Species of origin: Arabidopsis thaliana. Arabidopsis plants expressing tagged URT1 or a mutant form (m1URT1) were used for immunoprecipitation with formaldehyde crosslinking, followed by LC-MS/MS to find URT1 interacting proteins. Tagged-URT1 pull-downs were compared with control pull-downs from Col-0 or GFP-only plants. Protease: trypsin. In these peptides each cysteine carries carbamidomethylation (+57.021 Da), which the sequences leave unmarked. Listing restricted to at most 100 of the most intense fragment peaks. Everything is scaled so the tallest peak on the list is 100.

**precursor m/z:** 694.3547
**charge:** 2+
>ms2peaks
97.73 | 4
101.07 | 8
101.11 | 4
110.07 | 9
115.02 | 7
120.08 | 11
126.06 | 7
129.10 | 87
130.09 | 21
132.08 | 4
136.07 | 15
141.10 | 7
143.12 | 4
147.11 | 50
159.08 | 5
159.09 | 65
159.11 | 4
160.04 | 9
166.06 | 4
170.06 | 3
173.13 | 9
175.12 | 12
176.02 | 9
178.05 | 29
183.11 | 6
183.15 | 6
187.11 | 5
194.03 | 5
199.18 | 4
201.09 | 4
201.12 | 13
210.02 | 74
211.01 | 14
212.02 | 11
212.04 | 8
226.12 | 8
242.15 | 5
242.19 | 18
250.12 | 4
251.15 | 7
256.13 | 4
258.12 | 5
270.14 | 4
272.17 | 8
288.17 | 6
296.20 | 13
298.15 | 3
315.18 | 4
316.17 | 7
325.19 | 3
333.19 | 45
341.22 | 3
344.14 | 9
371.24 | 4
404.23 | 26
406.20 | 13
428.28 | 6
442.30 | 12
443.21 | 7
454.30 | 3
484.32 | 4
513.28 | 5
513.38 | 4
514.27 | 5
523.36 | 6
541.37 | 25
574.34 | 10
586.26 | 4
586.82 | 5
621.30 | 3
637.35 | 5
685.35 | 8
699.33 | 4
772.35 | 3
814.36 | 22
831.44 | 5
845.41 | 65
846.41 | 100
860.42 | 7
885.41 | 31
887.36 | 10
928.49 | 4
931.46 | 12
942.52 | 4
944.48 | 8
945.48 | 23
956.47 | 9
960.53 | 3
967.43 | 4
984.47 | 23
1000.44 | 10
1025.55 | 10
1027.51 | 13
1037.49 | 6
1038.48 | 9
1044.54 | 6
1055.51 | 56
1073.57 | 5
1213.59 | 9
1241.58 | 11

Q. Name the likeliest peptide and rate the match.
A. QARDDIDAVAWK (confident, 99%)

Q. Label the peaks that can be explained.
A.
a1: 101.07
immonium K: 101.11
y1-H2O: 129.10
y1-NH3: 130.09
y1: 147.11
immonium W: 159.09
internal AVA: 242.15
y2-H2O: 315.18
y2-NH3: 316.17
y2: 333.19
internal DDI: 344.14
y3: 404.23
b8 2+: 443.21
y5: 574.34
b5: 586.26
b11 2+: 621.30
precursor-H2O 2+: 685.35
b6: 699.33
b7: 814.36
b8: 885.41
a9: 956.47
b9-NH3: 967.43
b9: 984.47
a10: 1027.51
b10-H2O: 1037.49
b10-NH3: 1038.48
b10: 1055.51
a11: 1213.59
b11: 1241.58